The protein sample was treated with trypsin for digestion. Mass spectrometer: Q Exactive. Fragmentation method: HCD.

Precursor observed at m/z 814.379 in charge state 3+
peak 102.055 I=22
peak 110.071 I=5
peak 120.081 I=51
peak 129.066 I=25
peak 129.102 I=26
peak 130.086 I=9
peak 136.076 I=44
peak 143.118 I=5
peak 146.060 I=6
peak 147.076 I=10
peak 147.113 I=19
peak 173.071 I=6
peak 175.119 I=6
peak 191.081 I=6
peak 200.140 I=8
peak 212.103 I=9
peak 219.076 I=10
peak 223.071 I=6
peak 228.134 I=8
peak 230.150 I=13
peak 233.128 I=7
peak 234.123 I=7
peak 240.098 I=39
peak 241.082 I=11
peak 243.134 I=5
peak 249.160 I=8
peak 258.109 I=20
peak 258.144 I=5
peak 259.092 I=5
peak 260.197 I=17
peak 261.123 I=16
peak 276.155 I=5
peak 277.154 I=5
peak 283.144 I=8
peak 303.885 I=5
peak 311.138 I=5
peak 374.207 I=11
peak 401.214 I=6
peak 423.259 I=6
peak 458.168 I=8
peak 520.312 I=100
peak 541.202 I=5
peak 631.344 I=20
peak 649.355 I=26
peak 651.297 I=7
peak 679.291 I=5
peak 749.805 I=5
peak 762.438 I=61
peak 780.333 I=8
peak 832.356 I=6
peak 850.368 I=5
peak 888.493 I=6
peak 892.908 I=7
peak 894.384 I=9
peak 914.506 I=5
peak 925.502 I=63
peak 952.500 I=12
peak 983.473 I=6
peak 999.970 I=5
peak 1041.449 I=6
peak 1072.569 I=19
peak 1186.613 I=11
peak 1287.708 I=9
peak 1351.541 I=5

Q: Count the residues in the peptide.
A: It contains 18 residues.

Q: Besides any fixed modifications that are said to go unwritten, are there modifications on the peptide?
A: Yes. The peptide carries the following: dioxidation on W3.

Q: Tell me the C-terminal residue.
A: Lysine, i.e. K.

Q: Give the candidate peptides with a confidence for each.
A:
- EQW(+31.99)TKYEEENFYLEPYLK, highly likely

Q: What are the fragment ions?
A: a1 at 102.055, imm. F at 120.081, y1-H2O at 129.102, y1-NH3 at 130.086, imm. Y at 136.076, y1 at 147.113, int. TK at 230.150, int. PY-CO at 233.128, b2-H2O at 240.098, b2-NH3 at 241.082, int. LE at 243.134, int. YL-CO at 249.160, b2 at 258.109, int. EE at 259.092, y2 at 260.197, int. PY at 261.123, int. YL at 277.154, int. FY-CO at 283.144, int. FY at 311.138, int. PYL at 374.207, y3 at 423.259, b3-H2O at 458.168, y4 at 520.312, y5-H2O at 631.344, y5 at 649.355, b11-H2O^2 at 749.805, y6 at 762.438, b6-H2O at 850.368, y7 at 925.502, y15^2 at 983.473, y8 at 1072.569, y9 at 1186.613, b10-H2O at 1351.541

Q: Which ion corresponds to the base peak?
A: Peak m/z 520.312 -> y4: the last 4 residues (PYLK), charge 1+.

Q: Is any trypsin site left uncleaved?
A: Yes, 1: after K5.

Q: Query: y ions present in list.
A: y1, y2, y3, y4, y5, y6, y7, y8, y9 and y15.